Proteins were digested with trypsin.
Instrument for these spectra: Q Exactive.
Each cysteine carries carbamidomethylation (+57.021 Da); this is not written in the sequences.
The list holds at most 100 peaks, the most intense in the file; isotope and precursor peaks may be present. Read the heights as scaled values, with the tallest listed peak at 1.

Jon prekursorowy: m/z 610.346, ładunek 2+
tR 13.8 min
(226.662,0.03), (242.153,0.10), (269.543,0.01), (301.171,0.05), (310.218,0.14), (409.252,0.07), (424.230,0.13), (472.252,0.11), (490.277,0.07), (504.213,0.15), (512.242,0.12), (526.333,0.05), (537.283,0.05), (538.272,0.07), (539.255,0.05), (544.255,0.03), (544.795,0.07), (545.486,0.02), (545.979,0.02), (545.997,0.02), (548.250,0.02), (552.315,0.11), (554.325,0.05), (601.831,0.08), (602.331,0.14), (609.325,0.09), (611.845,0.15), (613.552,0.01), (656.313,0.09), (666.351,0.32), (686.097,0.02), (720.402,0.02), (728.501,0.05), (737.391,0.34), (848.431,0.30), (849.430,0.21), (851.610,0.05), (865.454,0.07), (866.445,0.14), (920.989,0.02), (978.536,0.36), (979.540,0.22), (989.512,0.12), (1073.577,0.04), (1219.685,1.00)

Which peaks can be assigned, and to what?
552.315 is y4 | 666.351 is y6 +GG | 737.391 is y7 +A | 865.454 is y8 +Q | 978.536 is y9 +L | 242.153 is b2 +LQ | 554.325 is b5 +LQA | 1073.577 is b10 | 537.283 is b10++ | 848.431 is y8-NH3 | 526.333 is a5 | 601.831 is prec-NH3++ | 1219.685 is prec | 849.430 is y8-NH3 M+1 | 979.540 is y9 M+1

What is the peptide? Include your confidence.
#1 LQLQAGGNKYK	99%

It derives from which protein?
Uncharacterized protein (CHLRE_06g278750v5, A8J1X0), residues 41 to 51.

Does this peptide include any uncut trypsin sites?
The number of missed sites is 1: after K9.